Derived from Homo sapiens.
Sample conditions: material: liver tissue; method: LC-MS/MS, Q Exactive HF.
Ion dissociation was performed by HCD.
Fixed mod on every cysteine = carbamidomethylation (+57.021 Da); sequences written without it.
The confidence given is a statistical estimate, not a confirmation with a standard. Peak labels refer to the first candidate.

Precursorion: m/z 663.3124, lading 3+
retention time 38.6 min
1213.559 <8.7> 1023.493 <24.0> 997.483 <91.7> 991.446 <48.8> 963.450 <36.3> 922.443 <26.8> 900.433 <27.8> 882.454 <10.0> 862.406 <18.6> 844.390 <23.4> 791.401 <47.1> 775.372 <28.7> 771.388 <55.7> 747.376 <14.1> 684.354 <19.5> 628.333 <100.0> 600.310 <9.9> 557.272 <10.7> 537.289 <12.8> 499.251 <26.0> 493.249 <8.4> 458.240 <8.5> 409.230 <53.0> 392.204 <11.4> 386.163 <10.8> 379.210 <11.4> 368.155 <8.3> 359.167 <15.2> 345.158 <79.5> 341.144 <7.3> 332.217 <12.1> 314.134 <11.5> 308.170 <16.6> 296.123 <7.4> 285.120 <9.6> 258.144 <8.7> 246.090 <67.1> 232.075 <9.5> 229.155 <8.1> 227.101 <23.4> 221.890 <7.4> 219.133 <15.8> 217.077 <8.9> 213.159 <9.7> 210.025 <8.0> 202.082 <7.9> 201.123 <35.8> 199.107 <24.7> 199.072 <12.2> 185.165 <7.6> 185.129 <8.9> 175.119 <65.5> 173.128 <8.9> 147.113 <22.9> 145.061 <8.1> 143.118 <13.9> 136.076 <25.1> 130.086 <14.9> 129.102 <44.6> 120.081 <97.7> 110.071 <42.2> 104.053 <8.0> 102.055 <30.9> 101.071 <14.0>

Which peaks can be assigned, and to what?
120.081 [immonium F], 997.483 [y8], 175.119 [y1], 771.388 [y6], 409.230 [y3], 991.446 [b9], 110.071 [immonium H], 963.450 [a9], 102.055 [immonium E], 775.372 [b7], 900.433 [y7], 499.251 [y8²⁺], 199.107 [internal PT], 227.101 [internal EP], 844.390 [b8-H2O], 684.354 [y5], 862.406 [b8], 359.167 [b3], 747.376 [a7], 101.071 [immonium Q], 537.289 [y4], 314.134 [internal DPT], 392.204 [y3-NH3], 557.272 [b5], 1213.559 [y10], 296.123 [internal DPT-H2O]

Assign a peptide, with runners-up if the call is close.
* SRDPTAFSEPESFQPHR: 0.99

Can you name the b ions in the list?
b3, b5, b7, b8 and b9.

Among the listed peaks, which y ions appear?
y1, y3, y4, y5, y6, y7, y8 and y10.